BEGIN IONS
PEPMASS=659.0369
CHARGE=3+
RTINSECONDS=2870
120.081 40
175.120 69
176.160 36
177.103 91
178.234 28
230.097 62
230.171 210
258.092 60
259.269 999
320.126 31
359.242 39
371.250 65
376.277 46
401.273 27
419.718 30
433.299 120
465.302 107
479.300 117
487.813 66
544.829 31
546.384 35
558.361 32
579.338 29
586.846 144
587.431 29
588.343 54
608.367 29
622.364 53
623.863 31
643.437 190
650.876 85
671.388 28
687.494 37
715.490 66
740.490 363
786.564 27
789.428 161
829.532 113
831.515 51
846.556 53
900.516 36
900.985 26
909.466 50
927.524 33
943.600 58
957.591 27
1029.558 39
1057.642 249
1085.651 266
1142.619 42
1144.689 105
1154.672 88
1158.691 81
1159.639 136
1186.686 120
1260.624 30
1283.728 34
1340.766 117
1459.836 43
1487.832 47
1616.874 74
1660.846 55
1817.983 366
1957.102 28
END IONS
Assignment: [TMT6plex]-AGK[TMT6plex]VENEPGFEAIR (99%)
Molecular formula: C82[13C]8H145N21[15N]2O26 | Calculated monoisotopic mass: 1974.0940 Da | Intensity explained: 24% | Cleavages seen: 8 of 13 | Taxon: Bacillus subtilis | Measured neutral mass: 1974.089 Da | Order not fixed by the main ion series: A1-K3, V4-E5, P8-G9, A12-I13
Explained peaks: 120.081 is imm. F, 175.120 is y1, 230.171 is tag ion, 359.242 is y3, 687.494 is a3, 715.490 is b3, 789.428 is y7, 943.600 is b5, 1057.642 is b6, 1158.691 is a7, 1186.686 is b7, 1260.624 is y11, 1340.766 is b9, 1459.836 is a10, 1487.832 is b10, 1616.874 is b11

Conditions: Biological source: Bacillus subtilis PY79. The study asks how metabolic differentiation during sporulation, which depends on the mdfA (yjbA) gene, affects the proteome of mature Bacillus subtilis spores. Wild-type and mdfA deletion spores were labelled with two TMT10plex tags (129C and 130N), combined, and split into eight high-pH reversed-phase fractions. Sample conditions: strain: PY79; material: mature spores; extract: high pH reversed-phase peptide fraction; fraction: 3. Cleaved with trypsin. Data were collected on Orbitrap Fusion.